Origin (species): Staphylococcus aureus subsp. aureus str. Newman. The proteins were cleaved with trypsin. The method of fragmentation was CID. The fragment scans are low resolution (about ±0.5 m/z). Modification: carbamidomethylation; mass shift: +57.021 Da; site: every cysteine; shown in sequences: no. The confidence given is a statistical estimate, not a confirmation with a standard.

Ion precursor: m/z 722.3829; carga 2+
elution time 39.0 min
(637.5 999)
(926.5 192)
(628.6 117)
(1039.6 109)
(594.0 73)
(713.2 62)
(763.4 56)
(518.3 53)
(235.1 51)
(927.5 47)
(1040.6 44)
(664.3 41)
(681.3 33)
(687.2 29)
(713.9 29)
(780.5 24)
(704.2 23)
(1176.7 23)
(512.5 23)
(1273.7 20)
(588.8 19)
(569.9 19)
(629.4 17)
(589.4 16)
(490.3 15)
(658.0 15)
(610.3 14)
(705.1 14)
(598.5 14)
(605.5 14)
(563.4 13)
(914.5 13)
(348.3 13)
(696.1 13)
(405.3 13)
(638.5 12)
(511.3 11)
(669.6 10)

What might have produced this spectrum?
1. GIPHLYVTNNSTK	99%

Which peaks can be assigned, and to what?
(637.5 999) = y11²⁺
(926.5 192) = y8
(628.6 117) = y11-H2O²⁺
(1039.6 109) = y9
(594.0 73) = ?
(713.2 62) = ?
(763.4 56) = y7
(518.3 53) = b5
(235.1 51) = ?
(927.5 47) = y8 13C
(1040.6 44) = y9 13C
(664.3 41) = y6
(681.3 33) = b6
(687.2 29) = ?
(713.9 29) = ?
(780.5 24) = b7
(704.2 23) = ?
(1176.7 23) = y10
(512.5 23) = ?
(1273.7 20) = y11
(588.8 19) = ?
(569.9 19) = ?
(629.4 17) = ?
(589.4 16) = ?
(490.3 15) = ?
(658.0 15) = ?
(610.3 14) = ?
(705.1 14) = ?
(598.5 14) = ?
(605.5 14) = ?
(563.4 13) = y5
(914.5 13) = ?
(348.3 13) = ?
(696.1 13) = ?
(405.3 13) = ?
(638.5 12) = ?
(511.3 11) = ?
(669.6 10) = ?

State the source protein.
Acid sugar phosphatase (nagD, Q99VE8), residues 36 to 48.

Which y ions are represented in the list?
y5, y6, y7, y8, y9, y10 and y11.